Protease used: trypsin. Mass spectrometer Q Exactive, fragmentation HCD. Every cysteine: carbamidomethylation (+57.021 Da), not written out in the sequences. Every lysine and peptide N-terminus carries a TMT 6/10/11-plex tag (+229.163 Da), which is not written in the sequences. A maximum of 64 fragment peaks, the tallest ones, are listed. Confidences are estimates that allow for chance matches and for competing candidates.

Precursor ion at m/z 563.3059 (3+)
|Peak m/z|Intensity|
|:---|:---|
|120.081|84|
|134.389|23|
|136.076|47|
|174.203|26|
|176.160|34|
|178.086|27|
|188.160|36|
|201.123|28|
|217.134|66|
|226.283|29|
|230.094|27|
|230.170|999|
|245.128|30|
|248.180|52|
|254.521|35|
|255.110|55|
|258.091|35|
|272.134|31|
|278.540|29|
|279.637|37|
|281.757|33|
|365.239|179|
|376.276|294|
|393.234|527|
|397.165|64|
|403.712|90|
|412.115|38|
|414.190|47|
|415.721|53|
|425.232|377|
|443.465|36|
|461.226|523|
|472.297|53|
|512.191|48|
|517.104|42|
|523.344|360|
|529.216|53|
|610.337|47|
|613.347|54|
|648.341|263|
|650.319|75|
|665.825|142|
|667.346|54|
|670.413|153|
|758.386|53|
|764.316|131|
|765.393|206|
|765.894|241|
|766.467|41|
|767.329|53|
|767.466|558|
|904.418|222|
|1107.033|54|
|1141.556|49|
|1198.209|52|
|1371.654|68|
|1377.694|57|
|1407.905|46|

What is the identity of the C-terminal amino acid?
Lysine (K).

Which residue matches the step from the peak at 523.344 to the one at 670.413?
The two peaks differ by 147.069; this matches phenylalanine (F), residue mass 147.068.

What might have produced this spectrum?
YPCRDPFFK, confident

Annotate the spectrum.
ion	m/z
y1+	376.276
y2+	523.344
y3+	670.413
y4+	767.466
y8++	648.341
b1+	393.234
b3+	650.319
b4++	403.712
b5++	461.226
b5-NH3+	904.418
a1+	365.239
internal PF-CO	217.134
internal PC-CO	230.094
internal PF	245.128
internal PC	258.091
internal RD	272.134
internal PCR	414.190
internal PCRD	529.216
immonium F	120.081
immonium Y	136.076
intact tag	230.170